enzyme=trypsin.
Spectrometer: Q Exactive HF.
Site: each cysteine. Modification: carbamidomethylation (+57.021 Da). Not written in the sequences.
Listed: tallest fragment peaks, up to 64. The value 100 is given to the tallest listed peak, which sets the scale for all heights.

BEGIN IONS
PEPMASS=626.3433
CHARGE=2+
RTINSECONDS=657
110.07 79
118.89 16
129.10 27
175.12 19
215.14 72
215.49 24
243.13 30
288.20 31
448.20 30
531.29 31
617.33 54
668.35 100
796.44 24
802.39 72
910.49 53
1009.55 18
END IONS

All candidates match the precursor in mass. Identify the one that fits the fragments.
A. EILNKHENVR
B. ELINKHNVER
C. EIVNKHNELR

It's C: EIVNKHNELR. b and y ions matched to peaks: 3 for A, 3 for B and 8 for C.

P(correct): 99%
Peaks accounted for:
175.12 y1+
288.20 y2+
531.29 y4+
668.35 y5+
796.44 y6+
910.49 y7+
1009.55 y8+
243.13 b2+
215.14 a2+
617.33 prec-H2O++
110.07 Imm-H